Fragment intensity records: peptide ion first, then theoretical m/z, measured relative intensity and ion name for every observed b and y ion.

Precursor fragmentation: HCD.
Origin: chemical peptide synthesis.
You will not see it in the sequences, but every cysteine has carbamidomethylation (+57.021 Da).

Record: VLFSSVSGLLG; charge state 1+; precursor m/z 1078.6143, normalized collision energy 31
189.123 (1899) = y2+
213.160 (10000) = b2+
360.228 (5200) = b3+
447.260 (3301) = b4+
534.292 (4299) = b5+
632.361 (1300) = y7+
633.361 (3501) = b6+
720.393 (1400) = b7+
777.414 (4900) = b8+
866.462 (2700) = y9+
890.498 (5298) = b9+
1003.582 (2000) = b10+

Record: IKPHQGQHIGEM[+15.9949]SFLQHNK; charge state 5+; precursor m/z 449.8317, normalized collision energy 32
131.081 (300) = y2++
147.113 (3101) = y1+
199.611 (1000) = y3++
238.653 (1000) = b4++
242.186 (2300) = b2+
261.156 (8701) = y2+
320.182 (800) = y5++
393.716 (800) = y6++
398.215 (10000) = y3+
409.219 (4399) = b11+++
437.233 (1899) = y7++
458.231 (1500) = b12+++
463.751 (2700) = b8++
486.238 (800) = y12+++
510.750 (1100) = y8++
526.273 (5801) = y4+
603.782 (1700) = y10++
613.325 (5000) = b11++
636.304 (700) = y16+++
639.357 (9199) = y5+
660.324 (1500) = y11++
686.843 (1200) = b12++
730.359 (1100) = b13++
786.426 (1801) = y6+
789.437 (900) = b7+
873.458 (2000) = y7+

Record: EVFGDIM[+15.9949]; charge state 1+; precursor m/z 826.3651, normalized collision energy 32
166.053 (10000) = y1+
229.118 (3501) = b2+
279.137 (8599) = y2+
376.187 (900) = b3+
394.164 (1500) = y3+
433.208 (2300) = b4+
451.186 (1801) = y4+
548.235 (3301) = b5+
598.254 (2600) = y5+

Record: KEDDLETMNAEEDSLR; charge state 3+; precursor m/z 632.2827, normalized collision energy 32
175.119 (5062) = y1+
258.145 (1265) = b2+
288.203 (886) = y2+
373.172 (1013) = b3+
375.235 (4808) = y3+
488.199 (1392) = b4+
490.262 (4558) = y4+
574.250 (1519) = b10++
601.283 (3418) = b5+
619.305 (10000) = y5+
730.325 (5569) = b6+
748.347 (8103) = y6+
819.384 (6075) = y7+
831.373 (4935) = b7+
933.427 (5695) = y8+
962.414 (2026) = b8+
1064.468 (886) = y9+
1076.456 (1013) = b9+
1147.494 (506) = b10+

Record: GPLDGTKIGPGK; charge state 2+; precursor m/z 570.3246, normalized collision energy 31
147.113 (900) = y1+
155.081 (10000) = b2+
204.134 (400) = y2+
268.166 (2400) = b3+
301.187 (1600) = y3+
358.208 (3999) = y4+
379.232 (300) = y8++
383.193 (3101) = b4+
436.745 (1100) = y9++
440.214 (200) = b5+
471.293 (2200) = y5+
493.287 (1000) = y10++
497.272 (600) = b11++
541.262 (300) = b6+
541.814 (3601) = y11++
599.388 (1400) = y6+
669.357 (500) = b7+
700.435 (1200) = y7+
757.457 (6401) = y8+
782.441 (1100) = b8+
839.462 (700) = b9+
872.484 (9199) = y9+
985.568 (3899) = y10+
993.536 (300) = b11+

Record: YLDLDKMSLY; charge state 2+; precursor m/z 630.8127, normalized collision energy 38
182.081 (10000) = y1+
277.155 (7578) = b2+
295.165 (2323) = y2+
382.197 (101) = y3+
392.182 (9800) = b3+
505.266 (505) = b4+
513.238 (303) = y4+
620.293 (1313) = b5+
641.333 (2524) = y5+
748.388 (505) = b6+
756.360 (2020) = y6+
869.444 (1010) = y7+
879.428 (1111) = b7+
966.460 (1818) = b8+
984.471 (2122) = y8+
1079.544 (303) = b9+
1097.555 (404) = y9+

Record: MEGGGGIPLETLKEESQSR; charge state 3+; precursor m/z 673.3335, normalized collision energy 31
175.119 (200) = y1+
261.090 (2800) = b2+
262.151 (200) = y2+
318.112 (500) = b3+
432.215 (100) = y7++
477.242 (600) = y4+
539.280 (300) = y9++
602.260 (100) = b7+
603.802 (600) = y10++
606.284 (600) = y5+
660.344 (400) = y11++
708.870 (10000) = y12++
735.327 (1300) = y6+
765.412 (400) = y13++
793.923 (300) = y14++
822.434 (500) = y15++
850.944 (500) = y16++
863.422 (1200) = y7+
879.455 (3601) = y17++
943.976 (700) = y18++
976.506 (500) = y8+
1077.553 (900) = y9+
1206.596 (600) = y10+
1319.680 (200) = y11+
1416.733 (2800) = y12+

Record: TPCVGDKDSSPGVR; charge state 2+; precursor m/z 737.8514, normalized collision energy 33
175.119 (1500) = y1+
199.108 (1200) = b2+
359.138 (1600) = b3+
423.227 (200) = y8++
428.262 (1700) = y4+
458.207 (1400) = b4+
509.252 (700) = y10++
515.228 (200) = b5+
515.294 (400) = y5+
558.786 (1200) = y11++
602.326 (4099) = y6+
638.801 (5801) = y12++
687.328 (10000) = y13++
717.353 (2400) = y7+
758.350 (400) = b7+
845.448 (3601) = y8+
873.377 (700) = b8+
960.474 (1400) = y9+
1017.496 (8501) = y10+
1047.441 (200) = b10+
1116.564 (3501) = y11+
1276.595 (2700) = y12+
1300.584 (300) = b13+

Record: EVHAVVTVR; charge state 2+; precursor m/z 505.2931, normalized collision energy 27
175.119 (700) = y1+
229.118 (100) = b2+
274.187 (100) = y2+
366.177 (2300) = b3+
375.235 (600) = y3+
391.238 (10000) = y7++
437.214 (1000) = b4+
440.772 (800) = y8++
474.303 (1700) = y4+
536.283 (500) = b5+
573.372 (2700) = y5+
635.351 (200) = b6+
644.409 (5298) = y6+
781.468 (1600) = y7+